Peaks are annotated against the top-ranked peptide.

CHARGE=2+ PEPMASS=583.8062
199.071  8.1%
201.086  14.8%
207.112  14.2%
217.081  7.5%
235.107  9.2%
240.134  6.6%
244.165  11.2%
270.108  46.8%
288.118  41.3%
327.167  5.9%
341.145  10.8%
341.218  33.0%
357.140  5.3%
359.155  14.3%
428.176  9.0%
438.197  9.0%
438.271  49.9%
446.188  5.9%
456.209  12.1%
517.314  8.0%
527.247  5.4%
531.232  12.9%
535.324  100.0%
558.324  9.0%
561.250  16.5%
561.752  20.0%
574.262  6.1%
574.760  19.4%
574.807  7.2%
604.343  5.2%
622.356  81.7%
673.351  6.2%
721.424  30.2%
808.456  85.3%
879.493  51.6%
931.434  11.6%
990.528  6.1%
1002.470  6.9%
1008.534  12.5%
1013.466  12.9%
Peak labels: 244.165 is y2 | 341.218 is y3 | 438.271 is y4 | 535.324 is y5 | 622.356 is y6 | 721.424 is y7 | 808.456 is y8 | 879.493 is y9 | 1008.534 is y10 | 288.118 is b3 | 359.155 is b4 | 446.188 is b5 | 604.343 is y6-H2O | 990.528 is y10-H2O | 270.108 is b3-H2O | 341.145 is b4-H2O | 428.176 is b5-H2O | 527.247 is b6-H2O | 199.071 is int. SE-H2O | 201.086 is int. EA | 217.081 is int. SE
Candidate peptides: {"ASEASVSPPPPK": "confident, 99%"}
PTMs: none | Formula: C51H83N13O18 | Explained intensity: 76% | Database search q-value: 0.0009 | Source protein: NADH:ubiquinone reductase (non-electrogenic) (CTHT_0027180, G0S6X2) | Position in protein: 59-70 | Organism: Chaetomium thermophilum | Neutral mass: 1165.598 Da | Termini: one end was not made by the enzyme | Order taken from the database: A1-S2, P11-K12

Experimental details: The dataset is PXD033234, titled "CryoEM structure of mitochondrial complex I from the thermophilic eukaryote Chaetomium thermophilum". Origin (species): Thermochaetoides thermophila. Protease for the digest: trypsin. Peptides were fragmented with HCD and the spectra were recorded on Orbitrap Fusion Lumos.